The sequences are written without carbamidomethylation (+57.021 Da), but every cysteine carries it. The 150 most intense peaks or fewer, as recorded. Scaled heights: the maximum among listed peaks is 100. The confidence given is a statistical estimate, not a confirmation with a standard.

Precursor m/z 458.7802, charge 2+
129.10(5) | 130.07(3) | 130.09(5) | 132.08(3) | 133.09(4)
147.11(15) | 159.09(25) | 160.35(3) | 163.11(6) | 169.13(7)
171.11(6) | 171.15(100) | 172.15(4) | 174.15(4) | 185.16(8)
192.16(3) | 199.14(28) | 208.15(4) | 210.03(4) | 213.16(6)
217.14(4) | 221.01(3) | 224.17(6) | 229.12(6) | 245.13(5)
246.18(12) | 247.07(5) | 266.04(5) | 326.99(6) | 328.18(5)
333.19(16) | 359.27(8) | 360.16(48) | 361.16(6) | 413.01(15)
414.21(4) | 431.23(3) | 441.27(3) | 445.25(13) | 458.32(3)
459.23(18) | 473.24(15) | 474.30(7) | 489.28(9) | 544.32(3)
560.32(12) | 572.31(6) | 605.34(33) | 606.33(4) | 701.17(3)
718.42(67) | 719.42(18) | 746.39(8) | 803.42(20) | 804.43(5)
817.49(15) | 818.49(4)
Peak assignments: 171.15: a2 | 718.42: y6 | 360.16: internal IMD | 605.34: y5 | 199.14: b2 | 719.42: y6 M+1 | 459.23: internal VIMD | 473.24: internal IMDL | 147.11: y1 | 817.49: y7 | 246.18: y2 | 359.27: y3 | 185.16: internal VI-CO | 474.30: y4 | 229.12: internal DL | 361.16: internal IMD M+1 | 213.16: internal VI | 247.07: internal MD | 129.10: y1-H2O | 130.09: y1-NH3 | 245.13: internal IM | 217.14: internal IM-CO | 818.49: y7 M+1 | 606.33: y5 M+1 | 172.15: a2 M+1
Best hit: VVIMDLVK
Confidence in the match: 99%
Modified residues: none; Formula: C42H77N9O11S; Monoisotopic mass: 915.5463 Da; Precursor mass error: -0.5 ppm; Share of listed intensity explained: 67%; Bond coverage: 7 of 7; Order taken from the database: none

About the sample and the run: Protein cleavage by trypsin. Tandem mass spectra were obtained on Q Exactive by means of HCD fragmentation.